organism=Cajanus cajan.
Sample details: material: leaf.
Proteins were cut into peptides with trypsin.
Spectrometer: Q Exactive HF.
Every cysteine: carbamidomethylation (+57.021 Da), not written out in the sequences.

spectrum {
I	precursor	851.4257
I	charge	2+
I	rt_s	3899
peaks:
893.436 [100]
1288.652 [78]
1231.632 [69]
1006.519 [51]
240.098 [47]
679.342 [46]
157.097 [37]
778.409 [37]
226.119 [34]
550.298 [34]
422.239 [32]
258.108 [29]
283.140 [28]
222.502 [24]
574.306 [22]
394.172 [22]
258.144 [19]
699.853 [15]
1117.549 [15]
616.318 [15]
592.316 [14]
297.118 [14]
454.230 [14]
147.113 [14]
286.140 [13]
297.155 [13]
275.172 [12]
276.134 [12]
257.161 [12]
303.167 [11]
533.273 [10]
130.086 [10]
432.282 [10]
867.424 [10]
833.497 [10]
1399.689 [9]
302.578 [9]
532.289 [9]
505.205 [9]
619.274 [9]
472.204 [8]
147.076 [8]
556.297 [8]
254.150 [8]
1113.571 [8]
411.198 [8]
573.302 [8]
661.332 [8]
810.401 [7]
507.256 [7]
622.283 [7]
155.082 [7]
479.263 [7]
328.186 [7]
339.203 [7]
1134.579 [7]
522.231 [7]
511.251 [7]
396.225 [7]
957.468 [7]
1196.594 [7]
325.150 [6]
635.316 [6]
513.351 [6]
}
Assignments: y1 (147.113) | y2 (275.172) | y3 (422.239) | y4 (550.298) | y5 (679.342) | y6 (778.409) | y7 (893.436) | y8 (1006.519) | y9 (1134.579) | y10 (1231.632) | y10^2 (616.318) | y11 (1288.652) | b2 (157.097) | b3 (286.140) | y1-NH3 (130.086) | y2-H2O (257.161) | y4-H2O (532.289) | y4-NH3 (533.273) | y5-H2O (661.332) | y9-NH3 (1117.549) | y12-NH3 (1399.689) | y12-H2O^2 (699.853) | a3 (258.144) | int GP (155.082) | int PQ (226.119) | int EQ-H2O (240.098) | int EQ (258.108) | int QF (276.134) | int QGP (283.140) | int IDV (328.186) | int PQI (339.203) | int GPQI (396.225) | int QGPQ (411.198) | int PQID (454.230) | int DVEQ (472.204)
Best match: GVEQGPQIDVEQFQK
How sure: high, 99%
Mods: none
Chemical formula: C74H116N20O26
Matched intensity: 75%
Bonds covered: 13 of 14
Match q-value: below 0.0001
Taxon: Cajanus cajan
Stretches of unproven order: G1-V2